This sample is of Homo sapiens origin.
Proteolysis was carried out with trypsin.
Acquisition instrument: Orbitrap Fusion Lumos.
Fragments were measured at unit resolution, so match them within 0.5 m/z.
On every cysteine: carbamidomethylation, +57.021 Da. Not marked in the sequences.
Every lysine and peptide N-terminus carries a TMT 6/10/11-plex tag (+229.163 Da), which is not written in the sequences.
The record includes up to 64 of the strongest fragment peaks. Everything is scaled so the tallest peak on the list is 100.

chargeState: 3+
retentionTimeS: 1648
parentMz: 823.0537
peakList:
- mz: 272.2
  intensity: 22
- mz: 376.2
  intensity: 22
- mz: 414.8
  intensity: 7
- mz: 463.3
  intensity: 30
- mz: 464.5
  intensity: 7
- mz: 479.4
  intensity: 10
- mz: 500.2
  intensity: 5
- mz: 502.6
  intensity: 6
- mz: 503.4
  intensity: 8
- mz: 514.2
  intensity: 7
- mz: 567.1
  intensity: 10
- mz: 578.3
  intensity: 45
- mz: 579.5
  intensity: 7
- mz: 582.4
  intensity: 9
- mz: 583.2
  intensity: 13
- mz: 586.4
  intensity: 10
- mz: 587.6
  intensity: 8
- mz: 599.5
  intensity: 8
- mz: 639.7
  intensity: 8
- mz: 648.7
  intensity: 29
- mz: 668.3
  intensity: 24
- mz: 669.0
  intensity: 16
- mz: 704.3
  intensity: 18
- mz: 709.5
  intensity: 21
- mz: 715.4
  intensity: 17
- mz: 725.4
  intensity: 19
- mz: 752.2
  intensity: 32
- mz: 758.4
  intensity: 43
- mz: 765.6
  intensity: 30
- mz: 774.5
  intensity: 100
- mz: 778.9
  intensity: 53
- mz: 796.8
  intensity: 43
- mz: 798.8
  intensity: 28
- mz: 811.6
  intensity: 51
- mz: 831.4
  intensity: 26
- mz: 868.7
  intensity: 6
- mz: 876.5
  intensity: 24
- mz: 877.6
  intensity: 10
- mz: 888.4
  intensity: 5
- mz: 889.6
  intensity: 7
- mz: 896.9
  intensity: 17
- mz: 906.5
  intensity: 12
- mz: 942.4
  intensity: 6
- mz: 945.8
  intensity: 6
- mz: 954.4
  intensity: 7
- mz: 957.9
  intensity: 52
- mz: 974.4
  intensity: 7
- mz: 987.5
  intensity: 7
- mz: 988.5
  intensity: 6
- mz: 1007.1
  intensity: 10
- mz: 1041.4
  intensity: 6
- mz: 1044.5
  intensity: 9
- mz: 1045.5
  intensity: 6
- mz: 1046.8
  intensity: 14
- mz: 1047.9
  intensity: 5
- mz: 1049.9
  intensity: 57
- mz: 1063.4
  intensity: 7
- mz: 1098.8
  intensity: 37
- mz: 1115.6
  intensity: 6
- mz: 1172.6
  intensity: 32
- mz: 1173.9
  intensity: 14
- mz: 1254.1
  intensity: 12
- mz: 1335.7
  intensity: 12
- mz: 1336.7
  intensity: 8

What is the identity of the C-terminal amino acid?
It is lysine (K).

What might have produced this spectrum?
INEELESQYQQS[Phospho]MDSK
Match confidence: secure

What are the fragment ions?
  376.2 y1+
  463.3 y2+
  578.3 y3+
  709.5 y4+
  876.5 y5+
  648.7 y8++
  586.4 b3+
  715.4 b4+
  479.4 b6++
  1044.5 b7+
  1172.6 b8+
  1335.7 b9+
  668.3 b9++
  796.8 b11++
  1046.8 b15++
  906.5 y6-H3PO4+
  987.5 y6-NH3+
  1115.6 y7-NH3+
  599.5 y8-H3PO4++
  464.5 y2+ 13C
  579.5 y3+ 13C
  877.6 y5+ 13C
  1045.5 b7+ 13C
  1336.7 b9+ 13C

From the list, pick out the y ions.
y1, y2, y3, y4, y5 and y8.

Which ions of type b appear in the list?
b3, b4, b6, b7, b8, b9, b11 and b15.

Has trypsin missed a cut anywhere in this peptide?
No missed cleavages.